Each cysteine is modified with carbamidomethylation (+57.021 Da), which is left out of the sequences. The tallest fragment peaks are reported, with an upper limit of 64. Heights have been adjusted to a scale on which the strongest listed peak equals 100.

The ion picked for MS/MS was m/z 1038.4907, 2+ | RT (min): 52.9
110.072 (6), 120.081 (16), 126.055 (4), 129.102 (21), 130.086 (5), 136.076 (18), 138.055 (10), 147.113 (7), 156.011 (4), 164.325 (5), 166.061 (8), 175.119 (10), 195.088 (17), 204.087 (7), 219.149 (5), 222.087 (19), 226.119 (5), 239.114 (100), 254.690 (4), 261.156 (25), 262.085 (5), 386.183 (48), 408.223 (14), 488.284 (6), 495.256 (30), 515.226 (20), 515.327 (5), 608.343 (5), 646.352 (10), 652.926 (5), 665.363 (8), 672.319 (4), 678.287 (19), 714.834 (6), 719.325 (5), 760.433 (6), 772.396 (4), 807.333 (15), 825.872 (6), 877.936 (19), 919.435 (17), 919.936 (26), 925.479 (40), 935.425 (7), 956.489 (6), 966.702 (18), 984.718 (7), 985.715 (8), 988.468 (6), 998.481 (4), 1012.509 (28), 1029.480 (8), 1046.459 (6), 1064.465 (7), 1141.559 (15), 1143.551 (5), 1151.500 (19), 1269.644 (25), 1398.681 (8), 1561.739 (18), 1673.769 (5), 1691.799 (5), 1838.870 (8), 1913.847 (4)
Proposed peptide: THFEYEKESPYGLSFNK [0.99]
Modified residues: none | Elemental formula: C96H134N22O30 | Calculated monoisotopic mass: 2074.9636 Da | Error: +1.6 ppm | Share of listed intensity explained: 71% | Observed mass: 2074.967 Da | Order not shown by the fragments: T1-H2, P10-Y11
Interpreted peaks:
110.072	imm H
120.081	imm F
129.102	y1-H2O
130.086	y1-NH3
136.076	imm Y
147.113	y1
239.114	b2
261.156	y2
386.183	b3
408.223	y3
495.256	y4
515.226	b4
608.343	y5
665.363	y6
678.287	b5
807.333	b6
825.872	b14-H2O²⁺
919.435	y15²⁺
919.936	y15²⁺ 13C
925.479	y8
935.425	b7
1012.509	y9
1029.480	parent-H2O²⁺
1046.459	b8-H2O
1064.465	b8
1141.559	y10
1151.500	b9
1269.644	y11
1398.681	y12
1561.739	y13
1673.769	y14-NH3

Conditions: Sample species: Homo sapiens. Conditions of this sample: material: kidney tissue; method: LC-MS/MS, Q Exactive HF. Cleavage enzyme: trypsin. Fragmented by HCD.